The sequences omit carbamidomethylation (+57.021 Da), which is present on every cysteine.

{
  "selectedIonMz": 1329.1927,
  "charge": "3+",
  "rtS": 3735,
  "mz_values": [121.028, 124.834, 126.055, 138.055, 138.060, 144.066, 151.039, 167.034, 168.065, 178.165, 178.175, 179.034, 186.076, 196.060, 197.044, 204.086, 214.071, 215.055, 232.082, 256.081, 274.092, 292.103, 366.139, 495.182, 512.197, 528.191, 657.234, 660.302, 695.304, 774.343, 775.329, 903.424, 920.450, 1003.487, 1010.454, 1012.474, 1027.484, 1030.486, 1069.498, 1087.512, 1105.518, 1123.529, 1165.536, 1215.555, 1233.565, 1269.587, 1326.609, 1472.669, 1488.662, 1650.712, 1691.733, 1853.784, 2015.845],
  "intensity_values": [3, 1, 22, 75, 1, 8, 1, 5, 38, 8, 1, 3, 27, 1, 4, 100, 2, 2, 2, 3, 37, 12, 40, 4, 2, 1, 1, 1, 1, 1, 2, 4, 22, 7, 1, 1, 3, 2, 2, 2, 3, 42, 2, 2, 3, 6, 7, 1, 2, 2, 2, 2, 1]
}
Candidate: LSVECANK, glycosylated (about 3065 Da of glycan, composition uncertain)
ID confidence: 0.90
Marked peaks: b6 at 660.302, b7 at 774.343, HexNAc fragment at 138.055, HexNAc fragment at 144.066, HexNAc-2H2O at 168.065, HexNAc-H2O at 186.076, HexNAc at 204.086, NeuAc-H2O at 274.092, NeuAc at 292.103, HexHexNAc at 366.139, HexHexNAcFuc at 512.197, Hex2HexNAc at 528.191, HexHexNAcNeuAc at 657.234, Y0 at 920.450, Y1 at 1123.529, Y1+Fuc at 1269.587, Y2 at 1326.609, Y2+Fuc at 1472.669, Y3 at 1488.662, Y4 at 1650.712

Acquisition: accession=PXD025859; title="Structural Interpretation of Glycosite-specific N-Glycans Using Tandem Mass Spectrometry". Sample conditions: organism: Mus musculus; material: brain; treatment: untreated; extract: C18 desalting, MAX then HILIC glycopeptide enrichment. The digestion used trypsin. Acquisition: HCD on Orbitrap Fusion Lumos.